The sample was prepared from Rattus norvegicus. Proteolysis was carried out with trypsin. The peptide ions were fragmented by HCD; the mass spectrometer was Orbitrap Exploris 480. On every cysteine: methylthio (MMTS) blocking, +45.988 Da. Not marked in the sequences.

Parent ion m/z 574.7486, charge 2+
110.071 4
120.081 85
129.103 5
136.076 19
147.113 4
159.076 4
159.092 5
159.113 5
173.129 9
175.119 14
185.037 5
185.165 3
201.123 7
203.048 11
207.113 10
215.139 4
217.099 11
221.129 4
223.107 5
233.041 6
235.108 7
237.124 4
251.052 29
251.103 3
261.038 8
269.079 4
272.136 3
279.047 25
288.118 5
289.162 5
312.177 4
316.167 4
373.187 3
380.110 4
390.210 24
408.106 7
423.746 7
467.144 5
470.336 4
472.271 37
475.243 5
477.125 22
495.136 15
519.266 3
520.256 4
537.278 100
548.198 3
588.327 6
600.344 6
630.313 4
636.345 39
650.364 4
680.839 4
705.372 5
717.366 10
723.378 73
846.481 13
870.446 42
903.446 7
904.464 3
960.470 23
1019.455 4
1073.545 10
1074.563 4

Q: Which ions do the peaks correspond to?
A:
120.081  F immonium
175.119  y1
207.113  int FS-CO
217.099  int FS-H2O
235.108  int FS
251.052  a2
261.038  b2-H2O
272.136  y2-NH3
279.047  b2
289.162  y2
373.187  y3-NH3
390.210  y3
408.106  b3-H2O
495.136  b4-H2O
519.266  y4-H2O
520.256  y4-NH3
537.278  y4
636.345  y5
705.372  y6-H2O
723.378  y6
870.446  y7

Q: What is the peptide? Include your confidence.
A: ECFSVFTNR (very high)

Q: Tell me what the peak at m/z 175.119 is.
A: Assignment for m/z 175.119: y1, i.e. the last residue (R), charge 1+.

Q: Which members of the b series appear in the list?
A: b2.

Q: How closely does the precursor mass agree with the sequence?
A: Error +3.1 ppm vs. calculated m/z 574.7468.